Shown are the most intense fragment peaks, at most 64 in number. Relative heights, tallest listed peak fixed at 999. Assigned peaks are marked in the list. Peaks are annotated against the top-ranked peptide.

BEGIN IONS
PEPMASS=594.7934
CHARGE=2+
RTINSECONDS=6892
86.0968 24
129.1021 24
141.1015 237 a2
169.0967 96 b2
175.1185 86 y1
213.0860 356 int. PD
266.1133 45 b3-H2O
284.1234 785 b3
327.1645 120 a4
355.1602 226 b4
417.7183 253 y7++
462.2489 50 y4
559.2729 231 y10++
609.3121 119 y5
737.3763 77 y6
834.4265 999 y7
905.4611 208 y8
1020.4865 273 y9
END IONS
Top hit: APDAPQFGMVR (prob. 99%)
Precursor error: -2.9 ppm
Backbone bonds with an ion: 8 of 10
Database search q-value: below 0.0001
From protein: tRNA pseudouridine synthase B (truB, A5W985)
Protein positions: 266-276
Protein's organism: Pseudomonas putida

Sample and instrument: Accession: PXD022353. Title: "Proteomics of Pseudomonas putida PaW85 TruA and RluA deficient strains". The sample under study is from Pseudomonas putida KT2440. Experimental condition: strain: PaW85 (KT2440 isogenic); material: whole cells; genotype: rluA deletion; medium: M9 glucose + casamino acids; time: mid-log phase. The proteins had been digested by trypsin. The instrument used was LTQ Orbitrap XL.